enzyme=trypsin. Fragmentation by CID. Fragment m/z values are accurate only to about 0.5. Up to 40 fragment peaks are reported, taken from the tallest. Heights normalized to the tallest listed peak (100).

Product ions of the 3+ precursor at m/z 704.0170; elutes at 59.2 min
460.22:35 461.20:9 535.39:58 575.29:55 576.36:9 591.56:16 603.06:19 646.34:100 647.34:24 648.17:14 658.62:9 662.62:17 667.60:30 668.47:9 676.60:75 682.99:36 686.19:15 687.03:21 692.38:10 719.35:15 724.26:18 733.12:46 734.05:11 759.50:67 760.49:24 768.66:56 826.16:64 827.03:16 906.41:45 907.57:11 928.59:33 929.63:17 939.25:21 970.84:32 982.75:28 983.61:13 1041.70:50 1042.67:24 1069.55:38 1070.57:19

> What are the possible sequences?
{"GIDGTKDQLIYM[Oxidation]IADPESK": "99%"}

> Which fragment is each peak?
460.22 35 y4
461.20 9 y4 iso1
535.39 58 y9++
575.29 55 y5
576.36 9 y5 iso1
591.56 16 ?
603.06 19 b11++
646.34 100 y6
647.34 24 y6 iso1
648.17 14 ?
658.62 9 ?
662.62 17 ?
667.60 30 ?
668.47 9 ?
676.60 75 b12++
682.99 36 ?
686.19 15 ?
687.03 21 ?
692.38 10 ?
719.35 15 ?
724.26 18 ?
733.12 46 b13++
734.05 11 ?
759.50 67 y7
760.49 24 y7 iso1
768.66 56 b14++
826.16 64 b15++
827.03 16 ?
906.41 45 y8
907.57 11 y8 iso1
928.59 33 b9
929.63 17 b9 iso1
939.25 21 b17++
970.84 32 y17++
982.75 28 b18++
983.61 13 ?
1041.70 50 b10
1042.67 24 b10 iso1
1069.55 38 y9
1070.57 19 y9 iso1

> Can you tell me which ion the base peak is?
Ion y6 is the peak at m/z 646.34: the last 6 residues (ADPESK), charge 1+.

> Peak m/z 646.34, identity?
The ion at m/z 646.34 is y6, corresponding to the last 6 residues (ADPESK), charge 1+.